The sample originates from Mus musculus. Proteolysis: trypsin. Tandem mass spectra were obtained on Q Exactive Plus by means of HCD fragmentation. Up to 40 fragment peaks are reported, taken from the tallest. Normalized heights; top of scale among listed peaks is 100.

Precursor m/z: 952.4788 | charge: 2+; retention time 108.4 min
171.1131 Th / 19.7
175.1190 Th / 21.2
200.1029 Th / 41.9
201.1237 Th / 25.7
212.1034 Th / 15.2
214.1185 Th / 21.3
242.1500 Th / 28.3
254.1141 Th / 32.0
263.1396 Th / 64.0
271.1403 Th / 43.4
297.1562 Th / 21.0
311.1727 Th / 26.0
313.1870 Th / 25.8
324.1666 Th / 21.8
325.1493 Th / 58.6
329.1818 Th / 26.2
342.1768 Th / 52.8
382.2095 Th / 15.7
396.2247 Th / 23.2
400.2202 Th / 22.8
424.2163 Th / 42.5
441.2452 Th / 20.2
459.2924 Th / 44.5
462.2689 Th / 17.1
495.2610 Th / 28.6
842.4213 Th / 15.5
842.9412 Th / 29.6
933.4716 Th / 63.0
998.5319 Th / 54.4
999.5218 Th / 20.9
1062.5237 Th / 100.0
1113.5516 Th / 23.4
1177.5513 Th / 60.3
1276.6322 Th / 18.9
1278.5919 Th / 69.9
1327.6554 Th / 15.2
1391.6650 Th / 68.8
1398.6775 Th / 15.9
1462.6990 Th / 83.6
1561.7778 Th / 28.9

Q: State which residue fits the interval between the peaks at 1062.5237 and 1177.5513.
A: The gap amounts to 115.0276; the matching residue is aspartate (D) at residue mass 115.0269.

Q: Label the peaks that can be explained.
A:
171.1131,b2
175.1190,y1
242.1500,b3
311.1727,b4-H2O
329.1818,b4
462.2689,y4
842.4213,b9
998.5319,y9-CH4SO
1062.5237,y9
1113.5516,y10-CH4SO
1177.5513,y10
1276.6322,y11
1327.6554,b13
1398.6775,y13-CH4SO

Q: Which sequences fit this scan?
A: IGASLADVDPM(ox)QLDTSVR (very high)
Likely interfering peptide: QAAAVALTDEPDFDGAALK (2+, m/z 951.98): b2 200.1029, b3 271.1403, b4 342.1768, b5 441.2452, y5 459.2924, y9 933.4716, y12 1278.5919, y13 1391.6650, y14 1462.6990, y15 1561.7778